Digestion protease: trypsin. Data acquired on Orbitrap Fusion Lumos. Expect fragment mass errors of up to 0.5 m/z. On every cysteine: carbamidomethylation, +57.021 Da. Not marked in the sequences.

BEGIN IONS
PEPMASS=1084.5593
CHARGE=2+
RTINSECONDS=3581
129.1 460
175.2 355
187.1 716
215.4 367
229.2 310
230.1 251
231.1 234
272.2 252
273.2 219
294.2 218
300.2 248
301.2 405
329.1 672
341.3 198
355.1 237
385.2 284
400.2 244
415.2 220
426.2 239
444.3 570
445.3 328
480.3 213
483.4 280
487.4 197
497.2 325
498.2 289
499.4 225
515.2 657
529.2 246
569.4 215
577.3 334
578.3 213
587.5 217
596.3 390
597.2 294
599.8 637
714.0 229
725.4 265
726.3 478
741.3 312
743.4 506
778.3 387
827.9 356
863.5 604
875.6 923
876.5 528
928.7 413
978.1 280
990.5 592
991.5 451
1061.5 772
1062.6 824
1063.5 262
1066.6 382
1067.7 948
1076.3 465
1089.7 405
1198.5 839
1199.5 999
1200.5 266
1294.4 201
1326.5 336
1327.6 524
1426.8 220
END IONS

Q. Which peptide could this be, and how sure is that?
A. TLNDAVEVKHADNALTFGPR
ID confidence: confident, 99%

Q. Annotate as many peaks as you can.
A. 175.2 y1, 187.1 a2, 272.2 y2, 301.2 a3, 329.1 y3 or b3, 426.2 b4-H2O, 444.3 b4, 497.2 b5-H2O, 515.2 b5, 577.3 y5, 596.3 b6-H2O, 599.8 y11++, 725.4 b7-H2O, 726.3 b7-NH3, 743.4 b7, 778.3 y14++, 827.9 y15++, 875.6 y8, 876.5 y8 isotope, 990.5 y9, 991.5 y9 isotope, 1061.5 y10, 1198.5 y11, 1326.5 y12

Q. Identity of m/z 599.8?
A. m/z 599.8 corresponds to y11++, i.e. the last 11 residues (HADNALTFGPR), charge 2+.

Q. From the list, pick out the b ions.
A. b4, b5 and b7.

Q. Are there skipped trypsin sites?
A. No cut occurred after K9, so the count is 1.

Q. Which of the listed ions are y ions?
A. y1, y2, y5, y8, y9, y10, y11, y12, y14 and y15.